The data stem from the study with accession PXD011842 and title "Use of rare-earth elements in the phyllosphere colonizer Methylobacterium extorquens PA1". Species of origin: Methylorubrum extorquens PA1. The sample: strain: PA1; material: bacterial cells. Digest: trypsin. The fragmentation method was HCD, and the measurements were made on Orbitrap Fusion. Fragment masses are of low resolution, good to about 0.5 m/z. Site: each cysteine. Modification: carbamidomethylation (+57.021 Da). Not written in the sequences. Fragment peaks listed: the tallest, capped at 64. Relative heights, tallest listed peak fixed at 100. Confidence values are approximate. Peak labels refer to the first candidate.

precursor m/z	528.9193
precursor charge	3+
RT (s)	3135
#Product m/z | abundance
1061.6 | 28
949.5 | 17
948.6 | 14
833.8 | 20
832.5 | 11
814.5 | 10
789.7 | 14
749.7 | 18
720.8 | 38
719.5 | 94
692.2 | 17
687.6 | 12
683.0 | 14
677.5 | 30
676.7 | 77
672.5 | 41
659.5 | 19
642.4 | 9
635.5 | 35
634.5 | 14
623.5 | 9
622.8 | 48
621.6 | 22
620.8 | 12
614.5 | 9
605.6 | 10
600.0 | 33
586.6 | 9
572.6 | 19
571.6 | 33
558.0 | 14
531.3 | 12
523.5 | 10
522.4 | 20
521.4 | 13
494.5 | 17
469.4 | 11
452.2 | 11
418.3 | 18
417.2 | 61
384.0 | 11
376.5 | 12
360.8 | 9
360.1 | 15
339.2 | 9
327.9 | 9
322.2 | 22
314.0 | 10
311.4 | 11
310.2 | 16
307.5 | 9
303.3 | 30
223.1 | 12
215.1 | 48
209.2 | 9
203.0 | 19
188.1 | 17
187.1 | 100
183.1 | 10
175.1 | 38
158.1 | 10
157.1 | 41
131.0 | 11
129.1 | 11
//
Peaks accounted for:
ion	m/z
y2 +QR	303.3
y3 +N	417.2
y3^2	209.2
y5 +EL	659.5
y7 +CE	948.6
y8 +L	1061.6
y8^2	531.3
y9^2 +H	600.0
y10^2 +A	635.5
y11^2 +L	692.2
y12^2 +D	749.7
b2 +SD	203.0
y1-H2O	157.1
b6-H2O^2	310.2
y1 or a2	175.1
y3 M+1	418.3
Assignment: SDLAHLCEELNQR (99%)
Theoretical neutral mass: 1583.7362 Da | Precursor mass error: -0.1 ppm | Explained intensity: 29% | Bond coverage: 9 of 12 | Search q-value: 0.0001 | Protein: Probable septum site-determining protein MinC (minC, A0A1S1P2R4) | Location: 60-72 | Organism: Methylorubrum extorquens | Neutral mass: 1583.736 Da | Residues the ladder does not order: C7-E8, E9-L10, Q12-R13